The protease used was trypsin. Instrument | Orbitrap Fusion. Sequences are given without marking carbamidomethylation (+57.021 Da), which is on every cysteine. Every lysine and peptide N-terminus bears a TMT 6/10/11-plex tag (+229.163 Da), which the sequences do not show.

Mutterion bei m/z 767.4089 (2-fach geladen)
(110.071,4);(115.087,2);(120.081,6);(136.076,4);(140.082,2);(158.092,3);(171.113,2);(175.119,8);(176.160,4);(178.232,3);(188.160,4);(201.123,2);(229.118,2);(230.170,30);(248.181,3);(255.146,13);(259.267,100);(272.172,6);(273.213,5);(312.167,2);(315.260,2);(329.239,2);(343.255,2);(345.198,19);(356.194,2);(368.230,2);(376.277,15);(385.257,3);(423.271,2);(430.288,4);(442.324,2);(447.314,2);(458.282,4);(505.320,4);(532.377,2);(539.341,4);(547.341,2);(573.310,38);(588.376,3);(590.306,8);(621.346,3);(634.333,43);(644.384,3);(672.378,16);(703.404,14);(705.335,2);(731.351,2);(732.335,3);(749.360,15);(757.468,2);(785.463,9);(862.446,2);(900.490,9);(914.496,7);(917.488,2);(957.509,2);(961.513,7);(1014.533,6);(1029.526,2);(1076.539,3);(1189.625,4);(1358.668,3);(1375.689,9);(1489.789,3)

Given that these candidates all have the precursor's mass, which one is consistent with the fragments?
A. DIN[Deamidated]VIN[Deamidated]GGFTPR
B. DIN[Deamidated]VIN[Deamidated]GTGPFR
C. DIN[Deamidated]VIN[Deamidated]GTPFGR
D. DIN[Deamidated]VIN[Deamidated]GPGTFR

A; DIN[Deamidated]VIN[Deamidated]GGFTPR. Matches (b and y ions) = 16 for A, 14 for B, 14 for C and 14 for D.

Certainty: 99%
Labelled peaks:
175.12 → y1
272.17 → y2
634.33 → y6
749.36 → y7
862.45 → y8
961.51 → y9
1076.54 → y10
1189.63 → y11
345.20 → b1
458.28 → b2
573.31 → b3
672.38 → b4
785.46 → b5
900.49 → b6
957.51 → b7
1014.53 → b8
158.09 → y1-NH3
255.15 → y2-NH3
356.19 → y3-NH3
731.35 → y7-H2O
732.34 → y7-NH3
430.29 → a2
644.38 → a4
757.47 → a5
201.12 → int(IN[Deamidated]-CO)
229.12 → int(IN[Deamidated])
120.08 → immonium F
230.17 → intact tag